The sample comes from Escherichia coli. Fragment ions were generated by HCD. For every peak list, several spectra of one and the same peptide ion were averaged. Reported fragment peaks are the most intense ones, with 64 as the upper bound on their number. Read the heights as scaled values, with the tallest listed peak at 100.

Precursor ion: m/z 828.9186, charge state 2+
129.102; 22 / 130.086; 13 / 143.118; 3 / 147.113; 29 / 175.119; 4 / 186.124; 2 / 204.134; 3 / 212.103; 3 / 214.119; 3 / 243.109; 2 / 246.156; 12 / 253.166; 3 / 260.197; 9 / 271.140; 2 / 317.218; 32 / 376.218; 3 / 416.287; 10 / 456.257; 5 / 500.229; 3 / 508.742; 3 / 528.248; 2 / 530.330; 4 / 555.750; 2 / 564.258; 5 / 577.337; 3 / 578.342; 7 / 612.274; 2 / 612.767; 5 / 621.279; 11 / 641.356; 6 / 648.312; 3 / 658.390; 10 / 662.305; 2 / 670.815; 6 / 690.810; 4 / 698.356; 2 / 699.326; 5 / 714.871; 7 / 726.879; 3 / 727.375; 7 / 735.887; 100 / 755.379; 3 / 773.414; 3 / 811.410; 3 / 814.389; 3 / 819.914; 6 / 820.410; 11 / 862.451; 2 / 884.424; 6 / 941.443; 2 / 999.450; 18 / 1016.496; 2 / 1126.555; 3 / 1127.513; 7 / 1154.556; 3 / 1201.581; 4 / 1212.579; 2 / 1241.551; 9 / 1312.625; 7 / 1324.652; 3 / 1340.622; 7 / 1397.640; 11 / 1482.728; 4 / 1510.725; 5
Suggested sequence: ADLRGQNEDQNVGIK (confidence 99%)
Formula: C67H113N23O26 | Matched intensity: 84% | Bonds covered: 11 of 14 | Protein's organism: Escherichia coli | Order taken from the database: A1-D2, L3-R4, G5-Q6
Assigned peaks: y1 = 147.113; y2 = 260.197; y3 = 317.218; y4 = 416.287; y5 = 530.330; y6 = 658.390; y7 = 773.414; y9 = 1016.496; y11 = 1201.581; y13++ = 735.887; b4 = 456.257; b7 = 755.379; b8 = 884.424; b9 = 999.450; b9++ = 500.229; b10 = 1127.513; b10++ = 564.258; b11 = 1241.551; b11++ = 621.279; b12 = 1340.622; b12++ = 670.815; b13 = 1397.640; b13++ = 699.326; b14 = 1510.725; y1-H2O = 129.102; y1-NH3 = 130.086; y10-H2O = 1126.555; y13-H2O++ = 726.879; y13-NH3++ = 727.375; b10-NH3++ = 555.750; b11-H2O++ = 612.274; b11-NH3++ = 612.767; b12-NH3++ = 662.305; b13-NH3++ = 690.810; a12 = 1312.625; a14 = 1482.728; precursor-H2O++ = 819.914; precursor-NH3++ = 820.410; internal NV-CO = 186.124; internal NV = 214.119; internal QN = 243.109; internal NVG = 271.140